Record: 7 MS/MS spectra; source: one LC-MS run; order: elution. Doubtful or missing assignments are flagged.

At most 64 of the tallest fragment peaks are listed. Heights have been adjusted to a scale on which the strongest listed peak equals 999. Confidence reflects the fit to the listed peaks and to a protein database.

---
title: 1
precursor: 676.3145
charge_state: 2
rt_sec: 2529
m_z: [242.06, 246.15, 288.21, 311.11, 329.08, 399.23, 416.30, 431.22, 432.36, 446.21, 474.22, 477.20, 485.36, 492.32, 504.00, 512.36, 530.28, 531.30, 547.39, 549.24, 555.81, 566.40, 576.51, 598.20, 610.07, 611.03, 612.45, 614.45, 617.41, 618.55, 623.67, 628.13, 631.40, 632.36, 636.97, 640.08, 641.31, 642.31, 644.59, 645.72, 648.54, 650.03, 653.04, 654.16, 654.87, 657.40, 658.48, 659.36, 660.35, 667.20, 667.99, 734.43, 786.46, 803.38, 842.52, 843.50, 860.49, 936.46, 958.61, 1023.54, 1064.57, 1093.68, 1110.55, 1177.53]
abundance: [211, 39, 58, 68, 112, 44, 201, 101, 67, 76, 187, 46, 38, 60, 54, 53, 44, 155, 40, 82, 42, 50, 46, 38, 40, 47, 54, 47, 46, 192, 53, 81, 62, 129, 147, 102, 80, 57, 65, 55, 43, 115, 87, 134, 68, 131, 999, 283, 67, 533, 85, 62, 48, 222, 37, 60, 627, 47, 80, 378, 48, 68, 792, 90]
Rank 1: (+26.02)-SQSYGQGSDQIR, probability 75%
Interpreted peaks: 242.06 b2, 288.21 y2, 311.11 b3-H2O, 329.08 b3, 399.23 y3-NH3, 416.30 y3, 474.22 b4-H2O, 492.32 b4, 512.36 y9++, 531.30 y4, 549.24 b5, 555.81 y10++, 657.40 y6-H2O, 667.20 precursor-H2O++, 734.43 b7, 786.46 y7-NH3, 803.38 y7, 842.52 y8-H2O, 843.50 y8-NH3, 860.49 y8, 936.46 b9, 1023.54 y9, 1064.57 b10, 1110.55 y10, 1177.53 b11

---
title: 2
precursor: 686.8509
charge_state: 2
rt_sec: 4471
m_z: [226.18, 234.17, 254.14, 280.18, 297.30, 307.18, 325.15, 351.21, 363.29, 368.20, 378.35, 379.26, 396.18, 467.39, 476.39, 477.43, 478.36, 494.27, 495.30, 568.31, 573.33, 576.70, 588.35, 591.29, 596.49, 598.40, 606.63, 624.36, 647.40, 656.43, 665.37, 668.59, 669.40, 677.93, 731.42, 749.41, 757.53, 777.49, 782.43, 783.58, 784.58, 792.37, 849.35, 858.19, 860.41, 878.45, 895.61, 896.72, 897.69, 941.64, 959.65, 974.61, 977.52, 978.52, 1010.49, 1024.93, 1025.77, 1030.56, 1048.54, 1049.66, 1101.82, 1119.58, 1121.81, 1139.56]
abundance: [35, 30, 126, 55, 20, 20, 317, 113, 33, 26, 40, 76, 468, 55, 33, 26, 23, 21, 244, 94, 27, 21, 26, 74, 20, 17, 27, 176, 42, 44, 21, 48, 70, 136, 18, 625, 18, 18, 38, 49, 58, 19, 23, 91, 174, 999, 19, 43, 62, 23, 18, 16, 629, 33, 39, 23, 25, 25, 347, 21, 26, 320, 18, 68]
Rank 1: (+26.02)-LNAAVEGTDLESK, probability 85%
Modified residues: an acetaldehyde adduct on the N-terminus | Calculated monoisotopic mass: 1371.6882 Da
Interpreted peaks: 226.18 a2, 234.17 y2, 254.14 b2, 297.30 a3, 307.18 b3-H2O, 325.15 b3, 363.29 y3, 368.20 a4, 378.35 b4-H2O, 379.26 b4-NH3, 396.18 b4, 467.39 a5, 476.39 y4, 495.30 b5, 573.33 y5-H2O, 591.29 y5, 624.36 b6, 677.93 precursor-H2O++, 731.42 y7-H2O, 749.41 y7, 782.43 b8, 860.41 y8-H2O, 878.45 y8, 977.52 y9, 978.52 y9 iso1, 1010.49 b10, 1030.56 y10-H2O, 1048.54 y10, 1049.66 y10 iso1, 1119.58 y11, 1139.56 b11

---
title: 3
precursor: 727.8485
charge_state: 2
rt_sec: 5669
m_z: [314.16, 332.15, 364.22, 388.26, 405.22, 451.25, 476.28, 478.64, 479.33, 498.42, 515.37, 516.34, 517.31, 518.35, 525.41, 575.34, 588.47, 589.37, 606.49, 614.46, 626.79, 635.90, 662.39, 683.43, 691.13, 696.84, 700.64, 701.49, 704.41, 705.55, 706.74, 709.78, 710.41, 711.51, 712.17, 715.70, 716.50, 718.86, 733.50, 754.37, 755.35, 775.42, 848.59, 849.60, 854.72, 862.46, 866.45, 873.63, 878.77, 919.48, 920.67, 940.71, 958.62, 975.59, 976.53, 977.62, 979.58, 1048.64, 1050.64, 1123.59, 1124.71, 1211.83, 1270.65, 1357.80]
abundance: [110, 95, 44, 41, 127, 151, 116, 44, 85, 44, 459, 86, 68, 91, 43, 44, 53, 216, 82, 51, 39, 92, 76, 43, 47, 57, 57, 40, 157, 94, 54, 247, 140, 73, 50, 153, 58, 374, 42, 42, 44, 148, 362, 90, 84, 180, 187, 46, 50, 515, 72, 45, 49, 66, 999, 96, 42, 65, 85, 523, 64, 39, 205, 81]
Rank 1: PSFFGGSADLAGSNK, probability 99%
Modified residues: none | Calculated monoisotopic mass: 1453.6838 Da | Termini: one end was not made by the enzyme
Interpreted peaks: 314.16 b3-H2O, 332.15 b3, 405.22 y4, 451.25 a4, 476.28 y5, 479.33 b4, 518.35 b5-H2O, 575.34 b6-H2O, 589.37 y6, 635.90 y13++, 662.39 b7-H2O, 704.41 y7, 705.55 y7 iso1, 718.86 precursor-H2O++, 733.50 b8-H2O, 775.42 y8, 862.46 y9, 866.45 b9, 919.48 y10, 920.67 y10 iso1, 958.62 y11-H2O, 976.53 y11, 977.62 y11 iso1, 979.58 b10, 1050.64 b11, 1123.59 y12, 1124.71 y12 iso1, 1270.65 y13, 1357.80 y14

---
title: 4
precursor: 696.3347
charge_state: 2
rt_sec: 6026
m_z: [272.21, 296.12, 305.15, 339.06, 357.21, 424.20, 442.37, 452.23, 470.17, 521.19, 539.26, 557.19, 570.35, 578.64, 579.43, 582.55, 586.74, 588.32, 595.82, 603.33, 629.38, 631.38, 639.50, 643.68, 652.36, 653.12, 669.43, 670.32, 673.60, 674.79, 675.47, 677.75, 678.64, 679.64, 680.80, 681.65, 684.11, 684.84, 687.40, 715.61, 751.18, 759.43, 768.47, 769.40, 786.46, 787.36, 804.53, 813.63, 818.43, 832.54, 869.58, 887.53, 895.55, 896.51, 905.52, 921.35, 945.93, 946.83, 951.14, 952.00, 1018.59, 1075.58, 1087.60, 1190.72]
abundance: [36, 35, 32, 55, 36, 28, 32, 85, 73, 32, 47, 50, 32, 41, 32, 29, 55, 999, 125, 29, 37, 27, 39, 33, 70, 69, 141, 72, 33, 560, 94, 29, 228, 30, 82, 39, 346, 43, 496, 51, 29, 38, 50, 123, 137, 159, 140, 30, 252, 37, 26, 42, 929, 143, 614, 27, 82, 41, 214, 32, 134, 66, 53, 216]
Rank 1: SNN(+0.98)GLSMVPWGTK, probability 98%
Modified residues: deamidation on N3 | Calculated monoisotopic mass: 1390.6551 Da
Interpreted peaks: 305.15 y3, 357.21 b4-NH3, 470.17 b5-NH3, 557.19 b6-NH3, 570.35 y5-H2O, 588.32 y5, 595.82 y11++, 669.43 y6-H2O, 786.46 b8-H2O, 787.36 b8-NH3, 804.53 b8, 818.43 y7, 887.53 y8-H2O, 905.52 y8, 1018.59 y9, 1075.58 y10, 1087.60 b10, 1190.72 y11

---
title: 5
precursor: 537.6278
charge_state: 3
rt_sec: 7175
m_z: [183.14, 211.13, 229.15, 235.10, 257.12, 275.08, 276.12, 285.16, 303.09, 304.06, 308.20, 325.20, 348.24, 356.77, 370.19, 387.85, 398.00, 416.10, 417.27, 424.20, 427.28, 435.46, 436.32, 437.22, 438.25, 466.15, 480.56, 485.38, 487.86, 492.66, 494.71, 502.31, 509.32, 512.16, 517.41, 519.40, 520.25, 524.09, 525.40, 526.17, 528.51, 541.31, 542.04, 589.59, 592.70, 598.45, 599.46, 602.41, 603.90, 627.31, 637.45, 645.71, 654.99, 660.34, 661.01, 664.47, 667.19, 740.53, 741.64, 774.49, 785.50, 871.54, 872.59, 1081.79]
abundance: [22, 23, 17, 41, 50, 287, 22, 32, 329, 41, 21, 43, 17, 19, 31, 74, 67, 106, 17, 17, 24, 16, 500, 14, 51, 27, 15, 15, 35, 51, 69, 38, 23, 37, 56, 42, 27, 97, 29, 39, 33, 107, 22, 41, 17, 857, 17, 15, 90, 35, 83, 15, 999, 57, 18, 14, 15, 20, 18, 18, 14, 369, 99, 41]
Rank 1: (+26.02)-EFINPLPHISYVR, probability 75%
Interpreted peaks: 257.12 y2-NH3, 275.08 a2, 285.16 b2-H2O, 303.09 b2, 387.85 y6++, 416.10 b3, 417.27 b3 iso1, 436.32 y7++, 487.86 b8++, 512.16 b4-H2O, 524.09 y4, 541.31 y9++, 598.45 y10++, 627.31 b5, 637.45 y5, 654.99 y11++, 740.53 b6, 871.54 y7, 872.59 y7 iso1, 1081.79 y9

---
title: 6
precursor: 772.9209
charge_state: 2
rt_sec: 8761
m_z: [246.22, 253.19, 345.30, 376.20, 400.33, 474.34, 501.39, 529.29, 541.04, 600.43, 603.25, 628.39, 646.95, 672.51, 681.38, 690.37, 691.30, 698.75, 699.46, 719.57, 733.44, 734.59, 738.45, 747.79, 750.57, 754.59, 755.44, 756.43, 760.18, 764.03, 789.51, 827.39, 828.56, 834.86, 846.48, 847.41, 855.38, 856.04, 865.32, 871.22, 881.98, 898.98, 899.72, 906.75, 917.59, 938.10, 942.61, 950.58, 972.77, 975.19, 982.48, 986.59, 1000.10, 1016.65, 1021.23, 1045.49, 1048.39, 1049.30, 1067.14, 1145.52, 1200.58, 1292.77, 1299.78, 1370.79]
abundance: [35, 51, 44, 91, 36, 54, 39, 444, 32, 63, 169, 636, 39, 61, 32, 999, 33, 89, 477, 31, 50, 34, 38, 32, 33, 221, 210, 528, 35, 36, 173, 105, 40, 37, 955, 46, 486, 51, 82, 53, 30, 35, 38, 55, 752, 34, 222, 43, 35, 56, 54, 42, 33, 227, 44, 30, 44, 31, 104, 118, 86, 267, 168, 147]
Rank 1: (+26.02)-ILFEVAGVSEEVAR, probability 90%
Modified residues: an acetaldehyde adduct on the N-terminus | Calculated monoisotopic mass: 1543.8246 Da
Interpreted peaks: 246.22 y2, 253.19 b2, 345.30 y3, 400.33 b3, 474.34 y4, 501.39 a4, 529.29 b4, 600.43 a5, 603.25 y5, 628.39 b5, 646.95 y12++, 672.51 y6-H2O, 681.38 b6-H2O, 690.37 y6, 691.30 y6 iso1, 699.46 b6, 738.45 b7-H2O, 756.43 b7, 764.03 precursor-H2O++, 789.51 y7, 846.48 y8, 847.41 y8 iso1, 855.38 b8, 917.59 y9, 942.61 b9, 1016.65 y10, 1145.52 y11, 1200.58 b11, 1292.77 y12, 1299.78 b12, 1370.79 b13

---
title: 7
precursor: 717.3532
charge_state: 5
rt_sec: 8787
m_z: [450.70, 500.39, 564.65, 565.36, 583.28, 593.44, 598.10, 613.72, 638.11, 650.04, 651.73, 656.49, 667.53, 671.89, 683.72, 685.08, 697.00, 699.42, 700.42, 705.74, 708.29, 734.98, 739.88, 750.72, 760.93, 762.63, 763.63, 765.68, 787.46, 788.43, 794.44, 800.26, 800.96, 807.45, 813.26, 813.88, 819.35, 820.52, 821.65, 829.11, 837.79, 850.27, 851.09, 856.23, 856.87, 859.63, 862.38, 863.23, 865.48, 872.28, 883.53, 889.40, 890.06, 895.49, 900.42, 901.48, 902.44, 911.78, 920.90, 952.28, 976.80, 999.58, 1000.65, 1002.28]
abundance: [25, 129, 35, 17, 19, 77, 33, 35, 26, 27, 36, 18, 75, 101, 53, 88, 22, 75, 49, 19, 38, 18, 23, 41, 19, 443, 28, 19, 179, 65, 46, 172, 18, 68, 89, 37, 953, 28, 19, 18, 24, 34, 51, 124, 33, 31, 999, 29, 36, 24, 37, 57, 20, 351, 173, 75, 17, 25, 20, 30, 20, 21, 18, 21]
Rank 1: (+26.02)-VLNDDFGLVEGLMTTIHAYTGDQNTQDAPHRK, probability 35%
Interpreted peaks: 500.39 b9++, 685.08 y18+++, 762.63 y20+++, 787.46 b7, 788.43 b7 iso1, 800.26 y21+++, 813.26 y22-H2O+++, 819.35 y22+++, 856.23 y23-H2O+++, 862.38 y23+++, 895.49 y24+++, 900.42 b8, 901.48 b8 iso1, 999.58 b9

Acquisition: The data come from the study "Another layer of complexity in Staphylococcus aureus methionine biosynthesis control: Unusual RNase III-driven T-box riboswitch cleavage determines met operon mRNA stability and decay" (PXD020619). Sampled organism(s): Staphylococcus aureus subsp. aureus str. Newman. The digestion used trypsin. Fragmented by CID. Fragment tolerance: 0.5 m/z.